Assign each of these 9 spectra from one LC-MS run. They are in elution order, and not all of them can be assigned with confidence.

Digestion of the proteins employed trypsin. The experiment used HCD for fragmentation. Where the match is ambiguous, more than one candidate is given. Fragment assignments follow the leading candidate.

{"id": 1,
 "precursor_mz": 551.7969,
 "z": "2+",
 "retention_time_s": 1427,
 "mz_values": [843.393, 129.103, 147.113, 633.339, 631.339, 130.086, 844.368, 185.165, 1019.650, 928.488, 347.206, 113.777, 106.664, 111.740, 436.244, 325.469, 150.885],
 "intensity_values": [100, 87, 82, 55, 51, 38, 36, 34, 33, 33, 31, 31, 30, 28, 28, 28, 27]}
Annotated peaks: nothing assigned
Hits: no peptide assigned

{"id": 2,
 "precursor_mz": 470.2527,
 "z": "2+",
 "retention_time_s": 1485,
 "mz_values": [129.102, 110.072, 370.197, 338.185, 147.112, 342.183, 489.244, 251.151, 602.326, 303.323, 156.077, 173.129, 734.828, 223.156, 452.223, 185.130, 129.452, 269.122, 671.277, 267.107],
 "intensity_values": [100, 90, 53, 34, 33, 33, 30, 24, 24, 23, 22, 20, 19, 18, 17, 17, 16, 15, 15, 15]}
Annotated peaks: nothing assigned
Hits: unidentified

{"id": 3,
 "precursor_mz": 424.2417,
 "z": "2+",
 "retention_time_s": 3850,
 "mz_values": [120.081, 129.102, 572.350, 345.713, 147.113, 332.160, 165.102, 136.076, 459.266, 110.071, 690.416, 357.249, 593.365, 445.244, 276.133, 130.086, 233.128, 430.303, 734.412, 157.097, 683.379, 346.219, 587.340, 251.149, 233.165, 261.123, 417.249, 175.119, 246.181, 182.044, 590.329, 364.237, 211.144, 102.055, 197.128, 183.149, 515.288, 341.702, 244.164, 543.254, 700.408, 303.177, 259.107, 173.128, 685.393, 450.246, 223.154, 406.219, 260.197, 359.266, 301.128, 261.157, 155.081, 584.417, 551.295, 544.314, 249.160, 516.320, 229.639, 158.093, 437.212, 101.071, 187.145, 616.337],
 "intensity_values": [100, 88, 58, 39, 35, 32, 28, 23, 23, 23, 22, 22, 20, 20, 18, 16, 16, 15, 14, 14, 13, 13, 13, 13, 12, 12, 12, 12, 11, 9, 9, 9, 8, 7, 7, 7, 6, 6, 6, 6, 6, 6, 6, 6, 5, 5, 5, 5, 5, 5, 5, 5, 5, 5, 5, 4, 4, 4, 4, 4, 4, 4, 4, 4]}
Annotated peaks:
175.119: y1 +R
459.266: y4 +LNG
572.350: y5 +I
700.408: y6 +Q
276.133: b2 +FQ
158.093: y1-17
683.379: y6-17
259.107: b2-17
101.071: immonium Q
120.081: immonium F
Hits: {"FQILNGR": "90%"}
Molecular formula: C38H62N12O10

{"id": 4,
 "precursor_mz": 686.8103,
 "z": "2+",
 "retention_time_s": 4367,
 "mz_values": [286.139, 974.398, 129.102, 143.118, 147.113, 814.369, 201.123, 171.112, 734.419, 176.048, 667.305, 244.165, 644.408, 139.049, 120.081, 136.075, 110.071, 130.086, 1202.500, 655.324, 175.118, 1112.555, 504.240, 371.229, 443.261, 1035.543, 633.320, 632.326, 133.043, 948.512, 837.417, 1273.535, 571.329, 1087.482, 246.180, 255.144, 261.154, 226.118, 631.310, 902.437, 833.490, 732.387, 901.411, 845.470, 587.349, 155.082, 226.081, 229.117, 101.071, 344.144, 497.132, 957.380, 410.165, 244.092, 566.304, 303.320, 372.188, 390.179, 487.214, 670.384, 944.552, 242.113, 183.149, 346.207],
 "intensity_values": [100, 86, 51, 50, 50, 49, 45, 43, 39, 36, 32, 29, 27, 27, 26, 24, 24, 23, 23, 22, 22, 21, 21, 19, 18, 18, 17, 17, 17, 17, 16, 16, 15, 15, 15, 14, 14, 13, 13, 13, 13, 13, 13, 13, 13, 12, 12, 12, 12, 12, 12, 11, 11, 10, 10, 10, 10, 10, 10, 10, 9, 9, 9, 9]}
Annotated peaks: nothing assigned
Hits: unidentified

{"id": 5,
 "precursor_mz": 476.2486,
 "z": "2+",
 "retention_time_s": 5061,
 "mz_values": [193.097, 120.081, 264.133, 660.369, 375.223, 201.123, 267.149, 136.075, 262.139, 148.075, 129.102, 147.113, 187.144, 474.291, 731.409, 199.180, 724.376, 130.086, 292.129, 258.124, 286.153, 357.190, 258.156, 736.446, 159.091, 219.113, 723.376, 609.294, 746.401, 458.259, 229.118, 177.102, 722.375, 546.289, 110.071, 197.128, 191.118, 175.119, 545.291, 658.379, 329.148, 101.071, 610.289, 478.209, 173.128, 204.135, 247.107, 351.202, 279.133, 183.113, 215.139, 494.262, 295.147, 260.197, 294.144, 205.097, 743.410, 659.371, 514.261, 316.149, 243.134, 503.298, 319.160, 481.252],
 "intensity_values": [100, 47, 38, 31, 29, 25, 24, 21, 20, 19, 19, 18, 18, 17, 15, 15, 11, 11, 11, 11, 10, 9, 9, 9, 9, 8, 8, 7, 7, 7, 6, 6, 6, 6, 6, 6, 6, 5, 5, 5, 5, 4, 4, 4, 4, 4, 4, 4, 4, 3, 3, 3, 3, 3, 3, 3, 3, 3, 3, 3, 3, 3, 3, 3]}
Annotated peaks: nothing assigned
Hits: none found

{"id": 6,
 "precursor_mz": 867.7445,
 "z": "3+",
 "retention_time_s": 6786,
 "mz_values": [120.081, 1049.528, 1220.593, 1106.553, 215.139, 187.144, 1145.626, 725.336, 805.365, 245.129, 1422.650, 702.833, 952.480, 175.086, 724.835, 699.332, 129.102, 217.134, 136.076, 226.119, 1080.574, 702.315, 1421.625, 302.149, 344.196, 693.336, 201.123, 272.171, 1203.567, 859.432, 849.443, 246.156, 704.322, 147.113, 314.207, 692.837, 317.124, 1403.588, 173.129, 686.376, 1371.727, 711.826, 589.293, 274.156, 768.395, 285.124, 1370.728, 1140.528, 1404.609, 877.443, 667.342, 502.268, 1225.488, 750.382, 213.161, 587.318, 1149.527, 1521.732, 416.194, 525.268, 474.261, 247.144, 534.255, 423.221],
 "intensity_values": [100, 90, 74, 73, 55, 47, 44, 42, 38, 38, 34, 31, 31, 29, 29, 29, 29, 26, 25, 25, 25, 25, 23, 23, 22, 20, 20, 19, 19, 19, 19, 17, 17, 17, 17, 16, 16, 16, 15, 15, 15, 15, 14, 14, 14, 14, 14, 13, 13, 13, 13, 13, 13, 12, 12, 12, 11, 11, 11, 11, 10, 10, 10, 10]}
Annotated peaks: nothing assigned
Hits: unidentified

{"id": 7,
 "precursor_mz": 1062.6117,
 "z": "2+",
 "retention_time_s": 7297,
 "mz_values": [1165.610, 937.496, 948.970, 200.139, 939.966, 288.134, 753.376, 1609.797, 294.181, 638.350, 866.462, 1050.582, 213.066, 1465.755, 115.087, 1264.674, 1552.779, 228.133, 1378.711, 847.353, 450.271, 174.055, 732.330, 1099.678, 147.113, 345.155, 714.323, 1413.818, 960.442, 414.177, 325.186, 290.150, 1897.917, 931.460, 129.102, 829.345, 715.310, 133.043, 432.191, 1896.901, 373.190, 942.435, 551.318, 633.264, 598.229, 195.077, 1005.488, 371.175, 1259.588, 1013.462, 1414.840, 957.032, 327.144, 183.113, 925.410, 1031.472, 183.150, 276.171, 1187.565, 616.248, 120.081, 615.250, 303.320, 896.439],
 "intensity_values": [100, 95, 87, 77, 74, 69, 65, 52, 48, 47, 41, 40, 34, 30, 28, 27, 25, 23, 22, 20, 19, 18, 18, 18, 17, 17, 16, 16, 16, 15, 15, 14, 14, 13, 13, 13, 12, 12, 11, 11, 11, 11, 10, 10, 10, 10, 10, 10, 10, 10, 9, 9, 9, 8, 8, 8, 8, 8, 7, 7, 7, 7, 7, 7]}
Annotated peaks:
147.113: y1 +K
1099.678: y10
1413.818: y14
373.190: b3 +IVC[Carbamidomethyl]
129.102: y1-18
133.043: immonium C(cam)
Hits: {"IVC[Carbamidomethyl]PIQGGSLPNLSTTLILK": "40%", "something else": "60%"}

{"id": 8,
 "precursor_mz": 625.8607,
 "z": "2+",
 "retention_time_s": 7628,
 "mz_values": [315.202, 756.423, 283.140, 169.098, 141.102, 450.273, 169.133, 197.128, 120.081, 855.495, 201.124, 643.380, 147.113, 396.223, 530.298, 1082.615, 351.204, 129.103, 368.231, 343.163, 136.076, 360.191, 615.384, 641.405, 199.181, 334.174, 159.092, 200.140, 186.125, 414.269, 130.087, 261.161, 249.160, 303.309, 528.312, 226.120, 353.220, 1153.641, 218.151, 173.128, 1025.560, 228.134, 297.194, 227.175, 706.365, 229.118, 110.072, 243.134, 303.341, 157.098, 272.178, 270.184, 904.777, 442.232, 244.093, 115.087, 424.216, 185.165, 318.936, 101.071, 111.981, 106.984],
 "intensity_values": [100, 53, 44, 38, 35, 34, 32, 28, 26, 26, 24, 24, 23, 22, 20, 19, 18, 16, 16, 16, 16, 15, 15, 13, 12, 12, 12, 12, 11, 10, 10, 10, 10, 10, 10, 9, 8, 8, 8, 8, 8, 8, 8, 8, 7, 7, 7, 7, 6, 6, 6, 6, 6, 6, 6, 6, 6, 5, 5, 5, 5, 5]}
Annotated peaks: nothing assigned
Hits: none found

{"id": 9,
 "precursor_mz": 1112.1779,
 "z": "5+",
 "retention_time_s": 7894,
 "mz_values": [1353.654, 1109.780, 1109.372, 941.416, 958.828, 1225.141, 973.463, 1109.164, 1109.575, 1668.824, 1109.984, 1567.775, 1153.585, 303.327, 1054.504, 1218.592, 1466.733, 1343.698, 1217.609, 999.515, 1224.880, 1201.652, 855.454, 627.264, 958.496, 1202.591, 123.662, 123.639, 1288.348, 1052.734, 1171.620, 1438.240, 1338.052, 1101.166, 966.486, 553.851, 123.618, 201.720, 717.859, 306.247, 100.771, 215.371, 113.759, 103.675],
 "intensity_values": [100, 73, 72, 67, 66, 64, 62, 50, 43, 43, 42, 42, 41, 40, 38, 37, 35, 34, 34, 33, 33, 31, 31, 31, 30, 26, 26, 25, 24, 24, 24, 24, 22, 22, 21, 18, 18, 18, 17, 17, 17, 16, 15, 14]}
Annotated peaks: nothing assigned
Hits: no reliable match